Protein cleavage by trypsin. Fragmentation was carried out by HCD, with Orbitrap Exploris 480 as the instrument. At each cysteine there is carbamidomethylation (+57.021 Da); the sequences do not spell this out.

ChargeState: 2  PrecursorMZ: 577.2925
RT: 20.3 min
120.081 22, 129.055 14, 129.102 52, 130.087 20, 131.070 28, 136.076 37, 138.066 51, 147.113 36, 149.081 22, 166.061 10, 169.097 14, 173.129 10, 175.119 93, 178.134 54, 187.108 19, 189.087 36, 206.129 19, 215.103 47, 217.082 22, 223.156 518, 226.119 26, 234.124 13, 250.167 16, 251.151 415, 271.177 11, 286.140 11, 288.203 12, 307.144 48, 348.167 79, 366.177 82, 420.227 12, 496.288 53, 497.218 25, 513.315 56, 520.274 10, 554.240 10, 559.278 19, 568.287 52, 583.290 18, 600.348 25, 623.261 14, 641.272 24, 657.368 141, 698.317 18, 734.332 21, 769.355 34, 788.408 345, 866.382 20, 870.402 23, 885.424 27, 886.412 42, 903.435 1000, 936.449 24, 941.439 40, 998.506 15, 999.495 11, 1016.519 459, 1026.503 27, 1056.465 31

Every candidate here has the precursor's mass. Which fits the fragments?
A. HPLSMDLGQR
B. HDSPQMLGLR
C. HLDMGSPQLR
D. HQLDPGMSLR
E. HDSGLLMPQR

It is C, HLDMGSPQLR. How many b and y ions match? 2 for A, 4 for B, 14 for C, 4 for D and 2 for E.

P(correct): 99%
Fragment assignments:
175.119 → y(1)
288.203 → y(2)
513.315 → y(4)
600.348 → y(5)
657.368 → y(6)
788.408 → y(7)
903.435 → y(8)
1016.519 → y(9)
251.151 → b(2)
366.177 → b(3)
497.218 → b(4)
554.240 → b(5)
641.272 → b(6)
866.382 → b(8)
271.177 → y(2)-NH3
496.288 → y(4)-NH3
885.424 → y(8)-H2O
886.412 → y(8)-NH3
998.506 → y(9)-H2O
999.495 → y(9)-NH3
348.167 → b(3)-H2O
623.261 → b(6)-H2O
223.156 → a(2)
568.287 → p-H2O²⁺
226.119 → int(PQ)
Probable co-eluting peptide: VDATADYICK (2+), giving y(1) 147.113, b(2) 215.103, b(3) 286.140, y(2) 307.144, y(3) 420.227, y(4) 583.290, y(5) 698.317, y(6) 769.355, y(7) 870.402, y(8) 941.439, y(9) 1056.465